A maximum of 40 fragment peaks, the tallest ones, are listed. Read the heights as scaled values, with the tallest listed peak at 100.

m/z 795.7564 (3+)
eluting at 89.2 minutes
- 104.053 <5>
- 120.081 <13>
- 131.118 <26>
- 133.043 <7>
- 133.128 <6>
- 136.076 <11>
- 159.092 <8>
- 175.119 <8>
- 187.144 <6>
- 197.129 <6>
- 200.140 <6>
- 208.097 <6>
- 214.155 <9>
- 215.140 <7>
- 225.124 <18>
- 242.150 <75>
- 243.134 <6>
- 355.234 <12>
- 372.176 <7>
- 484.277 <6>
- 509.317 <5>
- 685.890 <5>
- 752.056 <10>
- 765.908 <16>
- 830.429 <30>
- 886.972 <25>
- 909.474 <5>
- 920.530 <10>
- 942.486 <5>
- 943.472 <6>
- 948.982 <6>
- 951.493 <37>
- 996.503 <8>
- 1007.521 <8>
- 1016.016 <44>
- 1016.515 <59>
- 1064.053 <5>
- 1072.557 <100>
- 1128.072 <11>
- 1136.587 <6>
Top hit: IQLEEIEC[+57.0215]AVLNDREALTIR, 0.90
Modifications: carbamidomethylation on C8
Theoretical neutral mass: 2384.2370 Da
Precursor mass error: +4.4 ppm
Matched intensity: 78%
Precursor neutral mass: 2384.247 Da
Assignments: 1072.557 y18(2+), 242.150 b2, 1016.515 y17(2+) isotope, 1016.016 y17(2+), 951.493 y16(2+), 830.429 y14(2+), 886.972 y15(2+), 225.124 b2-NH3, 765.908 y13(2+), 355.234 b3, 1128.072 y19-NH3(2+), 214.155 a2, 175.119 y1, 372.176 int LEE, 133.043 imm C(cam), 215.140 int LT, 484.277 b4, 197.129 int LT-H2O, 1136.587 y19(2+), 187.144 int LT-CO, 243.134 int LE, 942.486 y16-H2O(2+), 685.890 y12(2+)

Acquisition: The sample analysed here came from Homo sapiens. The sample: extract: whole proteome; method: triplex SILAC (light/medium/heavy), basic reversed-phase fractionation, Q Exactive; silac mix: light DMSO, medium lenalidomide 1 uM, heavy lenalidomide 10 uM; fraction: 07. The proteins had been digested by trypsin. Method used for fragmentation: HCD.